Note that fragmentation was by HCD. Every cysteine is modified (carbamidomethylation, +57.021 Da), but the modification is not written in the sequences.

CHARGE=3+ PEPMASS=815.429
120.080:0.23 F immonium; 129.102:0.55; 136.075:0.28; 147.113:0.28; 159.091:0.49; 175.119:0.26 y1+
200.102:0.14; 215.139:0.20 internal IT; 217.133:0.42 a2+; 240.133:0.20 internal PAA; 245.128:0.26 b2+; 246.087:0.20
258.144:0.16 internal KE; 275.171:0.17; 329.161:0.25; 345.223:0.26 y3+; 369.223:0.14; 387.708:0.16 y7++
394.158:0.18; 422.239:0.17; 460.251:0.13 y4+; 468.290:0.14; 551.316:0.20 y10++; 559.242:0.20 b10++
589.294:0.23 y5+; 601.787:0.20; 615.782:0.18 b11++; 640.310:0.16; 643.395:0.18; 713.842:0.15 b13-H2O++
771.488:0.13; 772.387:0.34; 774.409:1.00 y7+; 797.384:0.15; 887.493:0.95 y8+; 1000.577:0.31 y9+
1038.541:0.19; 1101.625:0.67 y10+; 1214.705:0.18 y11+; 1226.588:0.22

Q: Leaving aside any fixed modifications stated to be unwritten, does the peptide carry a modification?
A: No reportable modification.

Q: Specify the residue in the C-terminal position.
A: The residue is arginine (R).

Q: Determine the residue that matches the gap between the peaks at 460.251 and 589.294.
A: For a gap of 129.043, the match is glutamate (E), with residue mass 129.043.

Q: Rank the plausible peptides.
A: FPAAEDKDQDLITIIGKEDAVR (confidence 99%)

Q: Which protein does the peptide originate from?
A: Vigilin (HDLBP, Q00341), residues 763 to 784.